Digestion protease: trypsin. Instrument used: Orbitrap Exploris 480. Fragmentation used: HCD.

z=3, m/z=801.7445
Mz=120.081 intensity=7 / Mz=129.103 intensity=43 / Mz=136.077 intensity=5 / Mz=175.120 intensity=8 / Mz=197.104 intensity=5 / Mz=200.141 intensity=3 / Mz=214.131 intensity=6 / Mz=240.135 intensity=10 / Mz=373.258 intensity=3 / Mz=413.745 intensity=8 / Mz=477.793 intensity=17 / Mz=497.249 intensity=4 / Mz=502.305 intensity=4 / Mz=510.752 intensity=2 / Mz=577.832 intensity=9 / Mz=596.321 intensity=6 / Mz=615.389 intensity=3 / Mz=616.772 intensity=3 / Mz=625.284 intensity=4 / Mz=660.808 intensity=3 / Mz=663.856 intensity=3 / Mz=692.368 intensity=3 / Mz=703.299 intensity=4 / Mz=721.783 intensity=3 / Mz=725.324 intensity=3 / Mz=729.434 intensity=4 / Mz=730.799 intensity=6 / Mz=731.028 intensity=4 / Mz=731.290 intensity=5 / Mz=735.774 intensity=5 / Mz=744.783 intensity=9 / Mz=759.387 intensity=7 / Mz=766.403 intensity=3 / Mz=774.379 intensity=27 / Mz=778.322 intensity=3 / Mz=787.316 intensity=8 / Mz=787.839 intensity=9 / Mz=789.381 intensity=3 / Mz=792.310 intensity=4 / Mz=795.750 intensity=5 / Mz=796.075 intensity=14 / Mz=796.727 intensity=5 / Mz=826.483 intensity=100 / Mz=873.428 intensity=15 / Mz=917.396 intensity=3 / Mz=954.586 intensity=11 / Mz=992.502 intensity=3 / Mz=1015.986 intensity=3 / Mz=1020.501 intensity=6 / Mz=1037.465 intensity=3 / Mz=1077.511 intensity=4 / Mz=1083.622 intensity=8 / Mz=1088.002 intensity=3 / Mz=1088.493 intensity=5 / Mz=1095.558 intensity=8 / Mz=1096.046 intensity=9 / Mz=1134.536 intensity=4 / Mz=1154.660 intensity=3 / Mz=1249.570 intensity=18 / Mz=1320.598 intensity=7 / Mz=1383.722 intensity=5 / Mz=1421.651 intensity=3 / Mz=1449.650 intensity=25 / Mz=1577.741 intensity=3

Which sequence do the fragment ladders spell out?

The neutral mass is 2402.212 Da for the 3+ precursor at m/z 801.7445.

y ions in order from the C-terminus, measured from water plus a proton (19.018):
y1 175.120: +156.102 = R
y3 373.258: +198.138 = perhaps V + V
y4 502.305: +129.047 = E
y5 615.389: +113.084 = L/I
y6 729.434: +114.045 = N
y7 826.483: +97.049 = P
y8 954.586: +128.103 = K
y9 1083.622: +129.036 = E
y10 1154.660: +71.038 = A
y(n) 1383.722: +229.062 = maybe D + N; order not shown
The last y ion falls 1019.50 short of MH+, which corresponds to a gap that this step does not resolve

From the N-terminus, the b series, with one proton (1.007) as its origin:
b2 214.131: +213.124 = maybe G + R, or N + V; order not shown
b(n) 497.249: +283.118 = maybe P + W; order not shown
b(n) 596.321: +99.072 = V
b(n) 759.387: +163.066 = Y
b(n) 873.428: +114.041 = N
b(n) 1020.501: +147.073 = F
b(n) 1077.511: +57.010 = G
b(n) 1134.536: +57.025 = G
b(n) 1249.570: +115.034 = D
b(n) 1320.598: +71.028 = A
b(n) 1449.650: +129.052 = E
b(n) 1577.741: +128.091 = K

Putting the steps together: [213.124][283.118]VYNFGGDAEKPNLE[198.138]R. This is not a full sequence. L is written for L/I.

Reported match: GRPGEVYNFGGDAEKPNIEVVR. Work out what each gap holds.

213.124: GR, 213.123 by calculation
283.118: PGE, 283.117 by calculation
198.138: VV, 198.137 by calculation
Its calculated mass is 2402.198 Da, and the precursor gives 2402.212.

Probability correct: 99%
Annotation:
m/z 120.08: imm. F
m/z 136.08: imm. Y
m/z 175.12: y1
m/z 197.10: b2-NH3
m/z 214.13: b2
m/z 373.26: y3
m/z 413.75: y7^2+
m/z 477.79: y8^2+
m/z 497.25: b5
m/z 502.31: y4
m/z 510.75: b9^2+
m/z 577.83: y10^2+
m/z 596.32: b6
m/z 615.39: y5
m/z 616.77: b12-NH3^2+
m/z 625.28: b12^2+
m/z 660.81: b13^2+
m/z 663.86: y12^2+
m/z 692.37: y13^2+
m/z 725.32: b14^2+
m/z 729.43: y6
m/z 759.39: b7
m/z 789.38: b15^2+
m/z 795.75: precursor-H2O^3+
m/z 796.08: precursor-NH3^3+
m/z 826.48: y7
m/z 873.43: b8
m/z 954.59: y8
m/z 992.50: a9
m/z 1015.99: b19^2+
m/z 1020.50: b9
m/z 1077.51: b10
m/z 1083.62: y9
m/z 1095.56: y20^2+
m/z 1134.54: b11
m/z 1154.66: y10
m/z 1249.57: b12
m/z 1320.60: b13
m/z 1383.72: y13
m/z 1421.65: a14
m/z 1449.65: b14
m/z 1577.74: b15